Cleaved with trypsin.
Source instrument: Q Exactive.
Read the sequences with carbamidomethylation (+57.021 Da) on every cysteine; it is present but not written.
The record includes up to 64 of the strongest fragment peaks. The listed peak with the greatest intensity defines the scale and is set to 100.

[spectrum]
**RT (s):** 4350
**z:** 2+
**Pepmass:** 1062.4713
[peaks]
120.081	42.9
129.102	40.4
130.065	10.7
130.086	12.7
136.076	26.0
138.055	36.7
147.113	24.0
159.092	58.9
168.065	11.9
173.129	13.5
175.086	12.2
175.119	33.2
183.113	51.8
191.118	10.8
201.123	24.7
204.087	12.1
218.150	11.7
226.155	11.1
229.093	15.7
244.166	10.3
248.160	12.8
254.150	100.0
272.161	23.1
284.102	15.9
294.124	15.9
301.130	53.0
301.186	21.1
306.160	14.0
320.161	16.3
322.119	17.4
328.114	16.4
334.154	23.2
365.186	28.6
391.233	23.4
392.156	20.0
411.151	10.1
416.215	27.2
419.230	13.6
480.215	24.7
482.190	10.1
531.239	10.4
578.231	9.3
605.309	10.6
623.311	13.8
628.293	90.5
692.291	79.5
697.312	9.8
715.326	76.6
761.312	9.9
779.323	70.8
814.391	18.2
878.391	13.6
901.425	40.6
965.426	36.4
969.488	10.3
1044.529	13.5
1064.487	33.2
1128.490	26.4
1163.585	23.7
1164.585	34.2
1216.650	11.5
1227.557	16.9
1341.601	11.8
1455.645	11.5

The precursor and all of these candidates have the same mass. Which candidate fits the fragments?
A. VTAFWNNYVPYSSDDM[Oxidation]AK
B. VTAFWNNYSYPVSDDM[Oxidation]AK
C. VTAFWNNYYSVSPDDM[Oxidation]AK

VTAFWNNYYSVSPDDM[Oxidation]AK, listed as C.

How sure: near certain
Fragment ions: y1 147.11, y2 218.15, y3 365.19, y4 480.22, y6 692.29, y7 779.32, y8 878.39, y9 965.43, y10 1128.49, b2 201.12, b3 272.16, b4 419.23, b5 605.31, y1-H2O 129.10, y1-NH3 130.09, y3-CH4SO 301.19, y4-CH4SO 416.22, y5-CH4SO 531.24, y6-CH4SO 628.29, y7-CH4SO 715.33, y7-H2O 761.31, y8-CH4SO 814.39, y9-CH4SO 901.43, y10-CH4SO 1064.49, y11-CH4SO 1227.56, y12-CH4SO 1341.60, y13-CH4SO 1455.65, b2-H2O 183.11, b3-H2O 254.15, a2 173.13, a3 244.17, a4 391.23, int. NN 229.09, int. WN 301.13, int. FW-CO 306.16, int. TAF 320.16, int. PDD 328.11, int. FW 334.15, int. NNY 392.16, immonium F 120.08, immonium Y 136.08, immonium W 159.09